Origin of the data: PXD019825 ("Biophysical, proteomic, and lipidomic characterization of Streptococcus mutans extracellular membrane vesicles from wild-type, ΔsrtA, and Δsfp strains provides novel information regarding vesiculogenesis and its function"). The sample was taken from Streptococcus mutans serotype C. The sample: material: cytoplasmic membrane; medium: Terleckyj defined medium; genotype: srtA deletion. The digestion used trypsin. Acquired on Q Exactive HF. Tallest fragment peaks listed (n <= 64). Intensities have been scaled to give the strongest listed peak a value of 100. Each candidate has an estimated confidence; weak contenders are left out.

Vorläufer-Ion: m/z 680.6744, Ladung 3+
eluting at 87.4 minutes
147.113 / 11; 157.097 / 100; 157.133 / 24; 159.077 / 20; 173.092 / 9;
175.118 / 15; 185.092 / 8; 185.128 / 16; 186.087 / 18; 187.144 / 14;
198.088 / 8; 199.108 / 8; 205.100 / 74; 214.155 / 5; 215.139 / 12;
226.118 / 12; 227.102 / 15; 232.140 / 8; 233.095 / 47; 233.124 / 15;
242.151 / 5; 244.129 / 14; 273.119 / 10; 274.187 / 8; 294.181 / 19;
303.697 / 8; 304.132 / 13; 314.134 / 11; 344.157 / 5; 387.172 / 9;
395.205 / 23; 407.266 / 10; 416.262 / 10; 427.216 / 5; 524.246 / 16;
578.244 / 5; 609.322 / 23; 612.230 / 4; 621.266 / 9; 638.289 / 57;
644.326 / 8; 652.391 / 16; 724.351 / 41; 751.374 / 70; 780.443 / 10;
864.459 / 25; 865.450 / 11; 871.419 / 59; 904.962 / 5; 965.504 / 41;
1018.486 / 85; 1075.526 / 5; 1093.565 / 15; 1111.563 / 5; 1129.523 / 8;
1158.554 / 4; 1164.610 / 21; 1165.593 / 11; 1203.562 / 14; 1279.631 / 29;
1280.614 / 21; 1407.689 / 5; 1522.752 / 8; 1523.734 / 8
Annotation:
- 175.118: y1
- 205.100: a2
- 232.140: y2
- 233.095: b2
- 304.132: b3
- 387.172: b4-H2O
- 395.205: y3
- 524.246: y4
- 621.266: y5-NH3
- 638.289: y5
- 751.374: y6
- 864.459: y7
- 965.504: y8
- 1093.565: y9
- 1158.554: b11-H2O
- 1164.610: y10
- 1279.631: y11
- 1522.752: y13
Peptide: TMATIDKN(deam)AQTLLNEYGR
Assignment confidence: very likely
Formula: C86H142N24O31S | Mass error: +1.0 ppm | Share of listed intensity explained: 39% | Source protein: Pyruvate kinase (pyk, A0AAX1K3G1) | Taxon: Streptococcus mutans | Measured neutral mass: 2039.001 Da | Order not fixed by the main ion series: T1-M2, T4-I5, D6-K7